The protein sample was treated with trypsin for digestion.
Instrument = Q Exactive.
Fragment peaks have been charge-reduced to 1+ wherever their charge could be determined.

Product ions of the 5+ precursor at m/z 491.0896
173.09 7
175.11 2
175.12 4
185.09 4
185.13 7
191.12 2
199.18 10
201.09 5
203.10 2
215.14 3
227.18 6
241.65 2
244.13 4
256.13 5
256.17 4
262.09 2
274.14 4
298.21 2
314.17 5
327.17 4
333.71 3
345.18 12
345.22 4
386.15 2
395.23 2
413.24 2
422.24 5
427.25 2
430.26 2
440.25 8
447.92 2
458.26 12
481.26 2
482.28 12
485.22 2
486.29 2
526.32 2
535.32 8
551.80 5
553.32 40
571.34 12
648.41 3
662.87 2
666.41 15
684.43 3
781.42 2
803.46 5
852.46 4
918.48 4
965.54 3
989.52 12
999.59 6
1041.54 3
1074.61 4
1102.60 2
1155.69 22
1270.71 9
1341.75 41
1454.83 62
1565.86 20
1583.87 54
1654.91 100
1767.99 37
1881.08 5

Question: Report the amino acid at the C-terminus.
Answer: R (arginine).

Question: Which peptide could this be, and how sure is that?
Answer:
1. TTAAILLLAELADRPVHIAHVAR | 99%

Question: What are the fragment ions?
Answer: 173.09 (TA internal) | 175.11 (a2) | 175.12 (y1) | 185.09 (b2-H2O) | 185.13 (AI internal) | 199.18 (IL-CO internal) | 201.09 (AE internal) | 203.10 (b2) | 227.18 (IL internal) | 241.65 (y4^2) | 244.13 (TAA internal) | 256.13 (b3-H2O) | 256.17 (AAI internal) | 274.14 (b3) | 298.21 (AIL internal) | 314.17 (LAE internal) | 327.17 (b4-H2O) | 333.71 (y6^2) | 345.18 (b4) | 345.22 (y3) | 427.25 (LLAE internal) | 430.26 (a5) | 440.25 (b5-H2O) | 447.92 (y12^3) | 458.26 (b5) | 482.28 (y4) | 553.32 (y5) | 571.34 (b6) | 662.87 (y12-NH3^2) | 666.41 (y6) | 684.43 (b7) | 803.46 (y7) | 999.59 (y9) | 1155.69 (y10) | 1270.71 (y11) | 1341.75 (y12) | 1454.83 (y13) | 1565.86 (y14-H2O) | 1583.87 (y14) | 1654.91 (y15) | 1767.99 (y16) | 1881.08 (y17)

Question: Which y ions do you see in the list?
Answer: y1, y3, y4, y5, y6, y7, y9, y10, y11, y12, y13, y14, y15, y16 and y17.